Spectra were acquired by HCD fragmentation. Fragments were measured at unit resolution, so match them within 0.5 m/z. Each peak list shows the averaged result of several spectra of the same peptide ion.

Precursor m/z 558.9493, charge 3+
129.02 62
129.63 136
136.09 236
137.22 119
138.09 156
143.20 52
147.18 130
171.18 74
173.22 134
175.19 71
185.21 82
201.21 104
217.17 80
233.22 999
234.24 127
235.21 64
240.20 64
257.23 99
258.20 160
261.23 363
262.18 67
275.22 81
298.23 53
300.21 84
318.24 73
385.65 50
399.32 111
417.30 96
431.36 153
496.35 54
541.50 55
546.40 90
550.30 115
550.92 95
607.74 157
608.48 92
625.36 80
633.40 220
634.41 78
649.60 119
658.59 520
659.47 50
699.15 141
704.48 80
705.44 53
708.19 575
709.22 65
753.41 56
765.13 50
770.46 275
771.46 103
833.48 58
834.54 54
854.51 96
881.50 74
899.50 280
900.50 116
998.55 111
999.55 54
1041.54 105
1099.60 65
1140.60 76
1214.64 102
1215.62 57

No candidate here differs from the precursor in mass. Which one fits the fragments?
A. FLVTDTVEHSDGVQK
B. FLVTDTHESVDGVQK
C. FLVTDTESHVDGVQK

Choose A, FLVTDTVEHSDGVQK.

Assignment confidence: high
Fragment ions:
138.09,y2^2
147.18,y1
233.22,a2
257.23,y2-18
258.20,y2-17
261.23,b2
275.22,y2
385.65,y7^2
431.36,y4
541.50,y10-18^2
546.40,y5
550.30,y10^2
607.74,y11^2
633.40,y6
634.41,y6 13C
658.59,y12^2
708.19,y13^2
753.41,y7-17
765.13,b14^2
770.46,y7
771.46,y7 13C
881.50,y8-18
899.50,y8
900.50,y8 13C
998.55,y9
999.55,y9 13C
1099.60,y10
1214.64,y11
1215.62,y11 13C